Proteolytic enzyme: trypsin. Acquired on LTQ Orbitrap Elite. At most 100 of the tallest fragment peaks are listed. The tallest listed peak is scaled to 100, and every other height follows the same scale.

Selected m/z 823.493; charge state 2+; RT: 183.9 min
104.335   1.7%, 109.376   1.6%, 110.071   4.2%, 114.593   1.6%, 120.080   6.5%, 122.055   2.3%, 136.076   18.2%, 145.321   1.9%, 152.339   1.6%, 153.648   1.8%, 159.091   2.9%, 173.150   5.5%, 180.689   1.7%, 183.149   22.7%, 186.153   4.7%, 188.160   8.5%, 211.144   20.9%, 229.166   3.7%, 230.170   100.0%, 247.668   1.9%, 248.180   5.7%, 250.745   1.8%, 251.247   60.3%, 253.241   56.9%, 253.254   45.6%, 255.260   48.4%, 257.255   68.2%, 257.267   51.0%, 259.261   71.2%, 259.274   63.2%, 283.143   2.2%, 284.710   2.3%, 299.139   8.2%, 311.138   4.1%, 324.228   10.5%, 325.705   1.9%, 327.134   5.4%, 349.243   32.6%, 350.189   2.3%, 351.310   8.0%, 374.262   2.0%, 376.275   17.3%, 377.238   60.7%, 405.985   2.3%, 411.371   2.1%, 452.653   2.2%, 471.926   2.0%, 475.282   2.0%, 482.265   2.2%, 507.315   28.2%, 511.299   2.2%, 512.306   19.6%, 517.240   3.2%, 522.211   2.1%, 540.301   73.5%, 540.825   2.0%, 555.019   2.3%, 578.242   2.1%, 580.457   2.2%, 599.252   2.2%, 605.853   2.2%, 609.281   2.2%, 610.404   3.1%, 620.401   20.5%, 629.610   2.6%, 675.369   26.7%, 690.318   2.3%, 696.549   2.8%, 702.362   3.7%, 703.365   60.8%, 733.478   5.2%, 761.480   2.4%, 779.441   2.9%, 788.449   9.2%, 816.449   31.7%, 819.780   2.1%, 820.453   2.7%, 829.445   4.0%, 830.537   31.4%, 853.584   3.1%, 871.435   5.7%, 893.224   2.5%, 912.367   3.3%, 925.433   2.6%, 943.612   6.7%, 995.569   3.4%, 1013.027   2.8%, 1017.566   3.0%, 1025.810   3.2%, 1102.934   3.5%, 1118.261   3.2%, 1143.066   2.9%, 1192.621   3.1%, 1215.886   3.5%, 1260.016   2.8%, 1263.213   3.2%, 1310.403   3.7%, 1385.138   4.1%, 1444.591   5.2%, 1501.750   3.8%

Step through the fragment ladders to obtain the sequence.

At charge 2+, a precursor m/z of 823.493 gives a neutral mass of 1644.971 Da.

y series (read from the C-terminus; start 19.018, water plus a proton):
y1 376.275: +357.257 = K(+229.16)
y2 507.315: +131.040 = M
y3 620.401: +113.086 = L/I
y4 733.478: +113.077 = L/I
y5 830.537: +97.059 = P
y6 943.612: +113.075 = L/I
From: last y ion; to: whole peptide (MH+); difference: 702.37 = an unassigned stretch

From a start of one proton (1.007), the b ions read from the N-terminal end:
b1 377.238: +376.231 = F with the terminal +229.16
b2 540.301: +163.063 = Y
b3 703.365: +163.064 = Y
b4 816.449: +113.084 = L/I

Match: (+229.16)-FYYLPIIMK(+229.16), calculated mass 1644.972 Da. The mass differences alone cannot distinguish L from I.

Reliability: 99%
Labelled peaks:
mz,ion
120.080,Imm-F
136.076,Imm-Y
230.170,cleaved tag
324.228,internal-LPI
349.243,a1
376.275,y1
377.238,b1
507.315,y2
512.306,a2
540.301,b2
620.401,y3
675.369,a3
703.365,b3
733.478,y4
788.449,a4
816.449,b4
830.537,y5
943.612,y6